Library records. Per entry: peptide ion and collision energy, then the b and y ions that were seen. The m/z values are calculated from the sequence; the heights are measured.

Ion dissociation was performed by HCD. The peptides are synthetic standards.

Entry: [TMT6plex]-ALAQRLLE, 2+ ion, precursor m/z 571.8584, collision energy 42
  148.0604   12 y1
  261.1445   18 y2
  301.2073   42 b1
  385.2477   100 b5++
  414.2914   88 b2
  441.7898   15 b6++
  485.3285   89 b3
  498.3318   13 b7++
  530.3297   10 y4
  613.3871   43 b4
  658.3882   5 y5
  729.4254   23 y6
  842.5094   24 y7

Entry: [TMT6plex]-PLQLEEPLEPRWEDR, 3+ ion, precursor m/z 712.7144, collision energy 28
  175.1190   49 y1
  290.1459   46 y2
  429.7145   100 y6++
  440.3070   7 b2
  494.2358   2 y7++
  568.3656   10 b3
  599.3042   73 y9++
  605.2678   2 y4
  663.8255   28 y10++
  681.4497   5 b4
  728.3468   1 y11++
  766.4377   2 b11++
  784.8888   3 y12++
  810.4922   13 b5
  848.9181   2 y13++
  858.4217   1 y6
  905.4601   1 y14++
  923.9987   18 b13++
  939.5349   18 b6
  981.5121   21 b14++
  1278.7142   5 b9

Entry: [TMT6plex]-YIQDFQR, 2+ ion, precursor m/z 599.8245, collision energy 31
  175.1190   29 y1
  303.1775   3 y2
  393.2336   19 b1
  450.2459   86 y3
  506.3176   16 b2
  565.2729   4 y4
  634.3762   14 b3
  693.3315   7 y5
  749.4031   100 b4
  806.4155   15 y6
  896.4716   18 b5
  1024.5302   14 b6

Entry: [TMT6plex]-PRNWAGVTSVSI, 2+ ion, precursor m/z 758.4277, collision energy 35
  132.1019   9 y1
  219.1339   47 y2
  456.2561   15 b6++
  505.7903   44 b7++
  556.3141   68 b8++
  599.8301   100 b9++
  649.3644   27 b10++
  692.8804   45 b11++
  911.5049   11 b6
  1010.5733   18 b7
  1198.6531   14 b9

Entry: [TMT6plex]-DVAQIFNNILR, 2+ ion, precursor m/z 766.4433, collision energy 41
  175.1190   64 y1
  288.2030   11 y2
  345.1971   100 b1
  401.2871   7 y3
  444.2656   34 b2
  445.2664   6 y7++
  515.3027   42 b3
  629.3729   6 y5
  643.3613   98 b4
  756.4453   50 b5
  776.4413   12 y6
  889.5254   10 y7
  903.5137   12 b6
  1017.5840   17 y8
  1088.6211   17 y9
  1131.5996   8 b8
  1187.6896   23 y10
  1244.6836   1 b9

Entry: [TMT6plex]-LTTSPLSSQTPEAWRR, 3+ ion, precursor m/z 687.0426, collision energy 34
  175.1190   92 y1
  294.6719   77 y4++
  343.2543   40 b1
  407.7196   47 y6++
  444.3019   13 b2
  458.2434   14 y7++
  517.2994   7 y3
  545.3496   12 b3
  565.7887   12 y9++
  609.3047   19 y10++
  632.3817   100 b4
  714.3731   20 y12++
  757.8892   9 y13++
  808.4130   21 y14++
  814.4318   40 y6
  842.5185   43 b6
  858.9368   53 y15++
  915.4796   34 y7
  929.5505   25 b7
  943.0045   44 b15++
  1016.5825   14 b8
  1217.6022   14 y10
  1245.6888   8 b10

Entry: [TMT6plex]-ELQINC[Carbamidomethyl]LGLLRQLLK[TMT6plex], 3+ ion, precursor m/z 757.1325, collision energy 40
  359.2128   96 b1
  376.2757   82 y1
  472.2969   50 b2
  489.3598   43 y2
  585.4002   11 y8++
  600.3555   100 b3
  602.4438   36 y3
  641.9423   11 y9++
  713.4395   50 b4
  721.9576   11 y10++
  730.5024   39 y4
  770.4476   21 b11++
  778.9790   29 y11++
  827.4824   39 b5
  834.4769   7 b12++
  835.5211   25 y12++
  886.6036   7 y5
  891.0189   18 b13++
  899.5504   32 y13++
  947.5609   14 b14++
  956.0924   43 y14++
  987.5131   32 b6
  1100.5972   11 b7
  1157.6187   36 b8
  1169.7931   14 y8
  1270.7026   14 b9
  1282.8772   7 y9
  1383.7867   7 b10
  1442.9078   7 y10
  1556.9508   11 y11
  1670.0348   7 y12

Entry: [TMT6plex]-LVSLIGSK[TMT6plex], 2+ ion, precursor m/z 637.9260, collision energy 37
  343.2543   100 b1
  376.2757   27 y1
  442.3227   61 b2
  463.3078   21 y2
  520.3292   98 y3
  529.3547   65 b3
  633.4133   60 y4
  642.4388   63 b4
  746.4974   24 y5
  755.5228   40 b5
  812.5443   15 b6
  833.5294   72 y6
  899.5764   8 b7
  932.5978   54 y7

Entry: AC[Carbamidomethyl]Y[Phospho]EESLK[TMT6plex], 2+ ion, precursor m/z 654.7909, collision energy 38
  232.0750   34 b2
  376.2757   100 y1
  475.1047   28 b3
  489.3598   35 y2
  576.3918   67 y3
  604.1473   9 b4
  705.4344   38 y4
  834.4770   32 y5
  1077.5067   23 y6

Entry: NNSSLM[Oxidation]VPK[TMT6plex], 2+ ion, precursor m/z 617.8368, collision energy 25
  229.0931   12 b2
  316.1252   7 b3
  376.2757   11 y1
  473.3285   100 y2
  503.7939   4 y7++
  560.8153   4 y8++
  572.3969   19 y3
  663.2767   7 b6
  719.4323   25 y4
  762.3451   15 b7
  832.5164   11 y5
  919.5484   11 y6
  1006.5804   7 y7

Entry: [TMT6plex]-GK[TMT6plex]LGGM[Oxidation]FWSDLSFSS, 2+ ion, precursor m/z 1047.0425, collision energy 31
  193.0819   5 y2
  287.1917   1 b1
  340.1503   3 y3
  427.1823   2 y4
  540.2664   1 y5
  583.3438   7 b7++
  644.4496   3 b2
  676.3835   15 b8++
  719.8995   12 b9++
  757.5336   6 b3
  777.4130   100 b10++
  814.5551   4 b4
  833.9550   47 b11++
  871.5765   3 b5
  877.4710   55 b12++
  951.0052   14 b13++
  994.5212   25 b14++
  1018.6119   4 b6
  1165.6804   6 b7
  1351.7596   6 b8
  1438.7917   2 b9
  1553.8186   4 b10
  1666.9027   2 b11

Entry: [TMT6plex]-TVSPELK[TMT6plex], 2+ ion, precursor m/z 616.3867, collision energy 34
  331.2179   79 b1
  358.2312   4 y4++
  376.2757   52 y1
  401.7472   3 y5++
  430.2863   76 b2
  489.3598   46 y2
  517.3184   85 b3
  618.4024   6 y3
  715.4551   100 y4
  743.4137   34 b5
  802.4872   71 y5
  856.4977   16 b6
  901.5556   36 y6

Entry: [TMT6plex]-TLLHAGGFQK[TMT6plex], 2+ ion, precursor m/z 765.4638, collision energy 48
  331.2179   100 b1
  376.2757   22 y1
  444.3019   73 b2
  504.3343   8 y2
  557.3860   40 b3
  651.4027   4 y3
  694.4449   10 b4
  708.4242   4 y4
  765.4457   14 y5
  822.5035   2 b6
  836.4828   10 y6
  973.5417   3 y7

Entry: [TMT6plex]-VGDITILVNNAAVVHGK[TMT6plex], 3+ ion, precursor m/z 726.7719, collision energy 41
  285.6817   38 y3++
  329.2386   8 b1
  335.2159   6 y4++
  376.2757   31 y1
  386.2601   2 b2
  420.2687   2 y6++
  433.2972   100 y2
  501.2870   41 b3
  570.3561   77 y3
  614.3711   24 b4
  669.4245   38 y4
  715.4188   78 b5
  768.4929   15 y5
  828.5028   87 b6
  839.5300   12 y6
  910.5671   5 y7
  941.5869   57 b7
  1024.6101   2 y8
  1040.6553   16 b8
  1138.6531   5 y9
  1154.6982   5 b9
  1237.7214   2 y10
  1268.7412   3 b10
  1339.7783   2 b11
  1410.8154   2 b12